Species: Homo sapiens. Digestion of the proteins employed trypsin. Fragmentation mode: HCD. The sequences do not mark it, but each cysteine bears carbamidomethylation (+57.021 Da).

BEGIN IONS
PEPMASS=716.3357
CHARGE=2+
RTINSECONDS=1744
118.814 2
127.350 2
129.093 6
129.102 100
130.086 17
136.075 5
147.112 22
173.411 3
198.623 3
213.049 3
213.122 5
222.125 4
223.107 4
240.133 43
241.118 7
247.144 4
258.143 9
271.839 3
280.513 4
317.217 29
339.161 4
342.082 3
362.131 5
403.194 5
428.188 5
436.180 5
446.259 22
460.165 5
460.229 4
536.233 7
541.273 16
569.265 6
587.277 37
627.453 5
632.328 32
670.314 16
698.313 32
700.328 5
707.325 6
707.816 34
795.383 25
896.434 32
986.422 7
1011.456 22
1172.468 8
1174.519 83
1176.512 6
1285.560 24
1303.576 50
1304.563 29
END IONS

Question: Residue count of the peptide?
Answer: It has 12 residues.

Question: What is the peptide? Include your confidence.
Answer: KQ[Deamidated]YDTYGEEGLK
Probability: 0.99

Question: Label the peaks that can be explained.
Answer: y1-H2O = 129.102, y1-NH3 = 130.086, immonium Y = 136.075, y1 = 147.112, b2-H2O = 240.133, b2-NH3 = 241.118, b2 = 258.143, y3 = 317.217, b3-H2O = 403.194, y4 = 446.259, b4 = 536.233, y6 = 632.328, precursor-H2O++ = 707.325, precursor-NH3++ = 707.816, y7 = 795.383, y8 = 896.434, b8 = 986.422, y9 = 1011.456, b10 = 1172.468, y10 = 1174.519, b11 = 1285.560, y11 = 1303.576

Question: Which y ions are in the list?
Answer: y1, y3, y4, y6, y7, y8, y9, y10 and y11.